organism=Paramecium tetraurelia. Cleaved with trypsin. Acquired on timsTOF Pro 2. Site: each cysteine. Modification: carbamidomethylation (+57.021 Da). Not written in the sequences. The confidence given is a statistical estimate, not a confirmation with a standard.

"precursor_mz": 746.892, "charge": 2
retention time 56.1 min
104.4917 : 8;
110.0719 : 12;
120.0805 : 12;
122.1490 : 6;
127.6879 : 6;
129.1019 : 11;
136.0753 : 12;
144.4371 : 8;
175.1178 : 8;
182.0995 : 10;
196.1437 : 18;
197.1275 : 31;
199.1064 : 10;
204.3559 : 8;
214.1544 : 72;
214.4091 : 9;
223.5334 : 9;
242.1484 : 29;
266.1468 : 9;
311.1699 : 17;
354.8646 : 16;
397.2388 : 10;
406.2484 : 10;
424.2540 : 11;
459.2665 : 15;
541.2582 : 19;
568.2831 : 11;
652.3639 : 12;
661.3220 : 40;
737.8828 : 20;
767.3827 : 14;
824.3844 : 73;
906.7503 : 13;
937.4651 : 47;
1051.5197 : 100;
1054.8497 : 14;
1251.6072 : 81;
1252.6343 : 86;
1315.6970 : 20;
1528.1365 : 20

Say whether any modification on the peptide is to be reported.
No, none to report.

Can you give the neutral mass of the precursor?
A neutral mass of 1491.769 Da follows from (m/z − 1.00728) × 2.

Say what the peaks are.
175.1178,y1
459.2665,y4
661.3220,y6
824.3844,y7
937.4651,y8
1051.5197,y9
242.1484,b2
311.1699,b3-H2O
424.2540,b4-H2O
652.3639,b6-NH3
214.1544,a2
737.8828,prec-H2O++
136.0753,imm. Y

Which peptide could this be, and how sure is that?
QISINLYSDQVGR 0.99

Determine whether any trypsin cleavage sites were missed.
None were missed.

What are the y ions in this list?
y1, y4, y6, y7, y8 and y9.

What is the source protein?
Myb/SANT-like domain-containing protein (GSPATT00003695001, A0E6B3), residues 222 to 234; it is shared, with other genes numbering 1.